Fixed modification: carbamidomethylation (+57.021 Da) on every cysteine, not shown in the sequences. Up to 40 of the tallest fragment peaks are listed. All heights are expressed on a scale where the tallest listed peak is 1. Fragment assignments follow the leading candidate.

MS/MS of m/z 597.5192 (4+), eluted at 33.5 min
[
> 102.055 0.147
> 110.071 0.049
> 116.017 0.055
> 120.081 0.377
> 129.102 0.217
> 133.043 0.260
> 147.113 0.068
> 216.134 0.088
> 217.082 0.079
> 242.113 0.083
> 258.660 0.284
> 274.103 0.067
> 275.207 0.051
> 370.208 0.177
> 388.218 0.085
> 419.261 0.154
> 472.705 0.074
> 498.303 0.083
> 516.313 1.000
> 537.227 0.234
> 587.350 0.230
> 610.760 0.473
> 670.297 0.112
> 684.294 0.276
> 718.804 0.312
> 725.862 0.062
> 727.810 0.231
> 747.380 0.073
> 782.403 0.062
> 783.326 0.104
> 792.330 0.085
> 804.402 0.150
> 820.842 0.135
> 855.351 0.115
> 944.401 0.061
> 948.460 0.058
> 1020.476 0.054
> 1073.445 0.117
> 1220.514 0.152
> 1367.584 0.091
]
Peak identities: 147.113: y1 +K | 275.207: y2 +K | 419.261: y4 +GS | 516.313: y5 +P | 258.660: y5²⁺ | 587.350: y6 +A | 747.380: y7 +C | 804.402: y8 +G | 1020.476: y10 +SE | 944.401: b7 | 472.705: b7²⁺ | 1073.445: b8 +E | 537.227: b8²⁺ | 1220.514: b9 +F | 610.760: b9²⁺ | 1367.584: b10 +F | 684.294: b10²⁺ | 727.810: b11²⁺ +S | 792.330: b12²⁺ +E | 820.842: b13²⁺ +G | 129.102: y1-H2O | 498.303: y5-H2O | 718.804: b11-H2O²⁺ | 783.326: b12-H2O²⁺ | 216.134: internal SK | 217.082: internal SE | 242.113: internal PGS | 274.103: internal SEG | 370.208: internal PGSK | 102.055: imm. E | 110.071: imm. H | 120.081: imm. F | 133.043: imm. C(cam)
Top candidate: IN[Deamidated]HCRFDEFFSEGCAPGSKK
Probability: 0.90
Runners-up: none close
Formula: C103H151N29O33S2 | Calculated monoisotopic mass: 2386.0471 Da | Error: +0.3 ppm | Bond coverage: 12 of 19 | Protein's organism: Homo sapiens | Neutral mass: 2386.048 Da | Order not fixed by the main ion series: I1-D7, G17-S18

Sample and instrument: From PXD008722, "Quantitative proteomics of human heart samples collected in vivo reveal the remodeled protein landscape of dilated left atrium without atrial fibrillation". The origin of the sample is Homo sapiens. The sample: material: right atrium biopsy; clinical group: mitral valve regurgitation; fraction: 7. Digested with trypsin. The instrument in this experiment was Q Exactive; ions were fragmented by HCD.